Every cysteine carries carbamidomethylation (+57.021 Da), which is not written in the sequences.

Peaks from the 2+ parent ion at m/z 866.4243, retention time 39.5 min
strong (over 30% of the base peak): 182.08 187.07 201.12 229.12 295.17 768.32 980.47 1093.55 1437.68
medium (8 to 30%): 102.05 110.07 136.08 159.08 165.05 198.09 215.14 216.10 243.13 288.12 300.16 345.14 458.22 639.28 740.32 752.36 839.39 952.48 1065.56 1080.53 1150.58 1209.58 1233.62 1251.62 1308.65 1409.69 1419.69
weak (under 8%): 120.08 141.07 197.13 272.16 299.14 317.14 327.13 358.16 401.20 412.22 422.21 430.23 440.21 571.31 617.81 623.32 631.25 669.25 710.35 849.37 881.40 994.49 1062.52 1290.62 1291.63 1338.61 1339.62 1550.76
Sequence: VEESGEHVILGTGELY
Conf.: 0.99
Close rivals: n/a
Molecular formula: C76H118N18O28 | Monoisotopic mass: 1730.8363 Da | Error: -1.3 ppm | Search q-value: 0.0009 | Organism: Homo sapiens | Precursor neutral mass: 1730.834 Da | Termini: one end was not made by the enzyme | Residues the ladder does not order: V1-E2, S4-E6, V8-I9
Annotation:
102.05: immonium E
110.07: immonium H
136.08: immonium Y
141.07: internal GT-H2O
159.08: internal GT
182.08: y1
187.07: internal GE
198.09: internal GTG-H2O
201.12: a2
215.14: internal EL-CO
216.10: internal GTG
229.12: b2
243.13: internal EL
272.16: internal LGT
288.12: internal TGE
295.17: y2
300.16: internal GEL
345.14: internal GTGE
358.16: b3
401.20: internal TGEL
631.25: b6
710.35: b14-H2O++
740.32: a7
752.36: y14++
768.32: b7
849.37: b8-H2O
952.48: a9
980.47: b9
1065.56: a10
1093.55: b10
1150.58: b11
1233.62: b12-H2O
1251.62: b12
1290.62: b13-H2O
1291.63: b13-H2O isotope
1308.65: b13
1409.69: a14
1419.69: b14-H2O
1437.68: b14
1550.76: b15

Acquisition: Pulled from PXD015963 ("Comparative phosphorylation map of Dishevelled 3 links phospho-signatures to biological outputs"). Taxon: Homo sapiens. Recorded for this sample: strain: HEK293T; material: cells, anti-FLAG immunoprecipitate (DVL3 gel band); genotype: FLAG-DVL3 overexpression; treatment: Aurora A co-expression; extract: unenriched digest. The protease here was trypsin. Fragment spectra were generated by HCD and measured on LTQ Orbitrap Elite.